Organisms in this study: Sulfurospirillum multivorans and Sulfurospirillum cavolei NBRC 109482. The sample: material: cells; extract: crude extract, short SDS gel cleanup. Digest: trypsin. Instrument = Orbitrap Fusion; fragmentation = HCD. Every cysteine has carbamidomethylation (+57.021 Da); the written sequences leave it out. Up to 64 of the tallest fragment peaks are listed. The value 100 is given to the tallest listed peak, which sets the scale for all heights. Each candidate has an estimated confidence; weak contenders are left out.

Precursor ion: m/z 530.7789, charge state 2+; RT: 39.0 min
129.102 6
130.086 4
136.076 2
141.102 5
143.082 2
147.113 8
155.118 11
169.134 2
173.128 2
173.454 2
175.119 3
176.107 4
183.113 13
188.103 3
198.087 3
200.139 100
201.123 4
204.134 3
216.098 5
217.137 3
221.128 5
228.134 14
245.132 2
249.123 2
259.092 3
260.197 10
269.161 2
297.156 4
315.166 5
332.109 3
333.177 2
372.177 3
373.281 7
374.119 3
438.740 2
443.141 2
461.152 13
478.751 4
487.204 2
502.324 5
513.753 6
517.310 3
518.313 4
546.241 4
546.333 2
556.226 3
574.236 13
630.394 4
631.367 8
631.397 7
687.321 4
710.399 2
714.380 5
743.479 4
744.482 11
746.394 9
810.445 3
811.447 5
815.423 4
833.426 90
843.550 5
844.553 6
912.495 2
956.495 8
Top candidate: NISDEELLK
Confidence: 0.99
Modifications: none; Molecular formula: C45H77N11O18; Precursor mass error: -1.5 ppm; Bond coverage: 7 of 8; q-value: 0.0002; Protein match: Thoeris protein ThsA Macro domain-containing protein (SMUL_2550, A0AA86AQ87); Protein positions: 234-242; Species: Sulfurospirillum multivorans; Precursor neutral mass: 1059.543 Da
Matched peaks: y1-H2O at 129.102, y1-NH3 at 130.086, y1 at 147.113, internal IS-CO at 173.128, internal IS-H2O at 183.113, a2 at 200.139, internal IS at 201.123, b2 at 228.134, internal EE at 259.092, y2 at 260.197, b3-H2O at 297.156, b3 at 315.166, internal SDE at 332.109, internal EEL at 372.177, y3 at 373.281, internal DEE at 374.119, internal SDEE at 461.152, internal DEEL at 487.204, y4 at 502.324, y5 at 631.367, y6 at 746.394, y7 at 833.426